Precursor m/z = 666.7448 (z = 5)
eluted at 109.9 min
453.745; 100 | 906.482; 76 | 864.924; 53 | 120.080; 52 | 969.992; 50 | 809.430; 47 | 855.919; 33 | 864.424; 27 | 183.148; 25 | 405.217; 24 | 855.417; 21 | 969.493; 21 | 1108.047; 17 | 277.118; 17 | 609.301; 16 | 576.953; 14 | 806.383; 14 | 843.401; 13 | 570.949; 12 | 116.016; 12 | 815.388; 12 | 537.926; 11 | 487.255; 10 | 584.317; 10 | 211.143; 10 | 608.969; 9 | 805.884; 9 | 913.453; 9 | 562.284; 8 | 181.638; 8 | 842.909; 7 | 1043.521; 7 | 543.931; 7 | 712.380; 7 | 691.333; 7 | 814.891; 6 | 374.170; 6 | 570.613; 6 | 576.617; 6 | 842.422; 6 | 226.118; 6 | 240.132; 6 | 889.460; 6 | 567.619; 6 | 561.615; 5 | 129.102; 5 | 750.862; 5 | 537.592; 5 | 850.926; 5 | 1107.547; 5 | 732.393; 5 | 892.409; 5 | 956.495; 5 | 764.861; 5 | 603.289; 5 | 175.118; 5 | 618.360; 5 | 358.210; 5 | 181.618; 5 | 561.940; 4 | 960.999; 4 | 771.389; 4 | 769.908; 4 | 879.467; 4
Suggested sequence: KQYIDEDHTLHFTVPIFEPLPPQYFVR - good, 90%
Modified residues: none
Chemical formula: C159H229N37O42
Monoisotopic mass: 3328.6921 Da
Precursor mass error: -1.3 ppm
Explained intensity: 70%
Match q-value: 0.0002
Precursor neutral mass: 3328.688 Da
Stretches of unproven order: K1-D7, H8-T13, F17-E18, P19-L20, Y24-V26
Assigned peaks: 175.118 y1, 584.317 y4, 712.380 y5, 809.430 y6, 405.217 y6 2+, 906.482 y7, 453.745 y7 2+, 892.409 b7, 814.891 b13 2+, 864.424 b14 2+, 576.617 b14 3+, 608.969 b15 3+, 969.493 b16 2+, 1107.547 b18 2+, 889.460 y7-NH3, 240.132 b2-NH3, 120.080 b2-H2O 2+, 805.884 b13-H2O 2+, 806.383 b13-NH3 2+, 855.417 b14-H2O 2+, 855.919 b14-NH3 2+, 183.148 internal PI-CO, 211.143 internal PI, 226.118 internal PQ, 277.118 internal FE, 358.210 internal PIF, 374.170 internal FEP, 487.255 internal PIFE, 609.301 b15 3+ isotope, 815.388 b13 2+ isotope, 864.924 b14 2+ isotope

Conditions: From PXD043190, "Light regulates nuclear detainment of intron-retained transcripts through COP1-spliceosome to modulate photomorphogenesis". Source species: Arabidopsis thaliana. Immunoprecipitation of tagged DCS proteins, on-bead Lys-C/trypsin digestion, StageTip cleanup; Easy-nLC 1200 with a 35 cm C18 column, 75 min gradient; Orbitrap Eclipse DDA with HCD fragmentation and ion-trap MS2. The sample: genotype: DCS3 overexpression (HA tag); treatment: immunoprecipitation bait DCS3 (HA tag). The protease used was trypsin. Fragmentation was done with HCD.